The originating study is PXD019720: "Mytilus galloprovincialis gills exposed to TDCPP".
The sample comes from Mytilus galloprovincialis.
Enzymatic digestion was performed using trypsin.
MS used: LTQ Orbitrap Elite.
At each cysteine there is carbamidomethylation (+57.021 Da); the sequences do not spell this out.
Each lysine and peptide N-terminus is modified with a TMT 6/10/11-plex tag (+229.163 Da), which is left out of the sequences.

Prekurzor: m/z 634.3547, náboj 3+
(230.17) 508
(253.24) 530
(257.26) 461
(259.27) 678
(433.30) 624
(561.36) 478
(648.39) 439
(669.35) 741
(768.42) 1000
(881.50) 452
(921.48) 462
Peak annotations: 230.17: whole tag | 433.30: y2 | 561.36: y4 | 648.39: y5 | 669.35: b4 | 768.42: b5 | 881.50: b6 | 921.48: y8
Candidate: HSQSVIVSGESGAGK
Est. probability: 0.99
Modified residues: only the fixed ones; Precursor mass error: +0.2 ppm; Share of listed intensity explained: 74%; Protein: Myosin VI (MGAL_10B023042, A0A8B6H0Z6); Location: 143-157; Organism: Mytilus galloprovincialis